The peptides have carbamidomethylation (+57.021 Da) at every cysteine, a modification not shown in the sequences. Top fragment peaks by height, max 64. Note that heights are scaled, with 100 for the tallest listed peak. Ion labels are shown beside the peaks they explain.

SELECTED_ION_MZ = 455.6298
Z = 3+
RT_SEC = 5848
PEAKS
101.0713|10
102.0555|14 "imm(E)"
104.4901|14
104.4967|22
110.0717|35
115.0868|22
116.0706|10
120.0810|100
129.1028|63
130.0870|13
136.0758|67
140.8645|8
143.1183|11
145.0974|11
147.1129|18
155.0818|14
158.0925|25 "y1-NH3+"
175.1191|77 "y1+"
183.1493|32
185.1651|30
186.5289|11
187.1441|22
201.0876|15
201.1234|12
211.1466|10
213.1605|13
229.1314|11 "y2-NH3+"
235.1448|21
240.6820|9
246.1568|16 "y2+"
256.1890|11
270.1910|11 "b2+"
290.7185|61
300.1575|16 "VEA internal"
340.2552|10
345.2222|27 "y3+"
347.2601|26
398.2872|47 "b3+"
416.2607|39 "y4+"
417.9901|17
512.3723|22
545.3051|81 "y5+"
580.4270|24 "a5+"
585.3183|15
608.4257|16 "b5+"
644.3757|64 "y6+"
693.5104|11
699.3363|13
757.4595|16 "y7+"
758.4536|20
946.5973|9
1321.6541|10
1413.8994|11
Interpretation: RLKPILVEAVAR
Reliability: 99%
Not ruled out: none found
Mods: none
Monoisotopic mass: 1363.8664 Da
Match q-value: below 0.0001
From protein: Phosphoribosylaminoimidazole-succinocarboxamide synthase (purC, Q7WMI1)
Order not shown by the fragments: R1-L2, P4-I5

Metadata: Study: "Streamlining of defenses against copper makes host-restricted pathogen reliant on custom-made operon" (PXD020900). The specimen is from Bordetella bronchiseptica. The sample: material: cells; medium: Stainer-Scholte medium. Cleavage enzyme: trypsin. Acquisition was done on Q Exactive.